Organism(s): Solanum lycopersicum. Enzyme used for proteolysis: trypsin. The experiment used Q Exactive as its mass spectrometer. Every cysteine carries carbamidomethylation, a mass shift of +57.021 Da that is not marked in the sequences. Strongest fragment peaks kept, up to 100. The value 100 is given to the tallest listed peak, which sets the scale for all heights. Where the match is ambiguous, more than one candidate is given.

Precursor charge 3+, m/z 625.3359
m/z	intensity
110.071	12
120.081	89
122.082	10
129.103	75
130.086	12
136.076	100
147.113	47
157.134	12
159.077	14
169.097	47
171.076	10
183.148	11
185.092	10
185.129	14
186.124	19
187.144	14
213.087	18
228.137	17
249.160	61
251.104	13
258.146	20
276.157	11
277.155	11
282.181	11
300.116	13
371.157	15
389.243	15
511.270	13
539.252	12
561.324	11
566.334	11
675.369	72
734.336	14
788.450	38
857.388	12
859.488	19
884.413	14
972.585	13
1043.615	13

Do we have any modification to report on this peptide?
No, none.

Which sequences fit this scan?
- LYSPDSAPALAINATIEK | 99%

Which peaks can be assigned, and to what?
136.08,Y immonium
129.10,y1-H2O
675.37,y6
249.16,a2
147.11,y1
169.10,internal-AP
788.45,y7
258.15,y2-H2O
859.49,y8
213.09,internal-PD
228.14,internal-IN
371.16,internal-PDSA
389.24,y3
185.13,internal-AL
734.34,b7
884.41,b9-H2O
159.08,internal-SA
972.59,y9
251.10,internal-YS
1043.62,y10
157.13,internal-AL-CO
130.09,y1-NH3
282.18,internal-PAL
561.32,y5
276.16,y2
277.16,b2
185.09,internal-SP

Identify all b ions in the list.
b2 and b7.

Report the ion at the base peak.
The ion Y immonium accounts for m/z 136.076: the immonium ion of tyrosine.

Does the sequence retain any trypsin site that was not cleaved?
None present.